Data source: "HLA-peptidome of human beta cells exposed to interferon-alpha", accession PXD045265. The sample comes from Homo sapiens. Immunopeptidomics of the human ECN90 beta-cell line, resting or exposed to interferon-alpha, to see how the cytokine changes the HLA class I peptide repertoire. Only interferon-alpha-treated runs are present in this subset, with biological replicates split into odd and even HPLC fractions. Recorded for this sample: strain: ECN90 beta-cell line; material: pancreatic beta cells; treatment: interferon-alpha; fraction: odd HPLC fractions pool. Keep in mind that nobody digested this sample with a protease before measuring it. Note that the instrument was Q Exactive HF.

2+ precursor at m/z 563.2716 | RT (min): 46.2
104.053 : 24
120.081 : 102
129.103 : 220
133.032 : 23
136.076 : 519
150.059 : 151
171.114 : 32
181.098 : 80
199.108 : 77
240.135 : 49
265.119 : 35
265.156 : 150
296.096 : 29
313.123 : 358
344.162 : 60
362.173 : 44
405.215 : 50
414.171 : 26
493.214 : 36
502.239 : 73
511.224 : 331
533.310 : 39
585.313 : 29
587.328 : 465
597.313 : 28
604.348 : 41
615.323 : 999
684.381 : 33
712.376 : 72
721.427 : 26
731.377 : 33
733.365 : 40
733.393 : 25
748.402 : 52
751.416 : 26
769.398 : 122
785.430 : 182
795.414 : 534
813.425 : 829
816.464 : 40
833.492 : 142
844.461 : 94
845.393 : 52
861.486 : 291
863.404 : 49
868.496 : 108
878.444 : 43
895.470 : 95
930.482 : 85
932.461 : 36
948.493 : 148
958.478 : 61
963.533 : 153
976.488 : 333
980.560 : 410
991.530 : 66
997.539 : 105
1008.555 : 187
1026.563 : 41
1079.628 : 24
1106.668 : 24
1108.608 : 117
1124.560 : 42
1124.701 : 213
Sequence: SRNGSIPTYM (very high, 99%)
Formula: C47H76N14O16S | Theoretical neutral mass: 1124.5284 Da | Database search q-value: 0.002 | Residues the ladder does not order: S1-S5
Assigned peaks: y1+ (150.059) | y2+ (313.123) | y3+ (414.171) | y4+ (511.224) | b5+ (502.239) | b6+ (615.323) | b7+ (712.376) | b8+ (813.425) | b9+ (976.488) | y4-H2O+ (493.214) | b6-H2O+ (597.313) | b8-H2O+ (795.414) | b9-H2O+ (958.478) | a6+ (587.328) | a7+ (684.381) | a8+ (785.430) | a9+ (948.493) | internal PT-CO (171.114) | internal PT-H2O (181.098) | internal PT (199.108) | internal TY (265.119) | internal PTY-H2O (344.162) | internal PTY (362.173) | M immonium (104.053) | Y immonium (136.076)
Probably co-isolated: KEFKSQLFV (2+, m/z 563.32): y2+ (265.156) | b3+ (405.215) | b4+ (533.310) | y6+ (721.427) | b6+ (748.402) | b7+ (861.486) | y7+ (868.496) | y8+ (997.539) | b8+ (1008.555)